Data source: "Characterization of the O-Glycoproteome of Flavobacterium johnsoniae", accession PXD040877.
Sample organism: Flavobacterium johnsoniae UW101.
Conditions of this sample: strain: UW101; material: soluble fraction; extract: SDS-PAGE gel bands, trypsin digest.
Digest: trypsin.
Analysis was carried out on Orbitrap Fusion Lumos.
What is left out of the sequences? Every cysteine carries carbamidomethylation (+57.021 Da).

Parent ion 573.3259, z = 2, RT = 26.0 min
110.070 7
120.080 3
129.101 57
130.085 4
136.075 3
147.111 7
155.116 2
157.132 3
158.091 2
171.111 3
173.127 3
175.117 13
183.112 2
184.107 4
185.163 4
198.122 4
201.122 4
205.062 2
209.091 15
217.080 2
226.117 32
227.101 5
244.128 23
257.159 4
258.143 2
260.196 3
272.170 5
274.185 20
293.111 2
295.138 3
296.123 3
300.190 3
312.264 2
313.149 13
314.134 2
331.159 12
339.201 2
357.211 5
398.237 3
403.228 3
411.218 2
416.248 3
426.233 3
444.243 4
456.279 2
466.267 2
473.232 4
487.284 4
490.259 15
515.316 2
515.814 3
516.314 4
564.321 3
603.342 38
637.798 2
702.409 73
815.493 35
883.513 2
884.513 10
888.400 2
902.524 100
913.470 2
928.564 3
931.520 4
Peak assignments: {"y1-NH3": 158.091, "int. SI-CO": 173.127, "y1": 175.117, "int. SI-H2O": 183.112, "int. SI": 201.122, "int. SE": 217.080, "b2-H2O": 226.117, "b2-NH3": 227.101, "b2": 244.128, "y2-NH3": 257.159, "y2": 274.185, "int. SIV": 300.190, "b3-H2O": 313.149, "b3-NH3": 314.134, "b3": 331.159, "y3": 403.228, "a4": 416.248, "b4-H2O": 426.233, "b4": 444.243, "y4-NH3": 473.232, "y4": 490.259, "y9 2+": 515.814, "parent-H2O 2+": 564.321, "y5": 603.342, "y6": 702.409, "y7": 815.493, "y8-H2O": 884.513, "y8": 902.524}
First choice: DKSIVISEVR, 99%
Modifications: none; Chemical formula: C49H88N14O17; Error: -6.9 ppm; Cleavages seen: 9 of 9; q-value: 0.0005; Measured neutral mass: 1144.637 Da; Peptide ends: one end was not made by the enzyme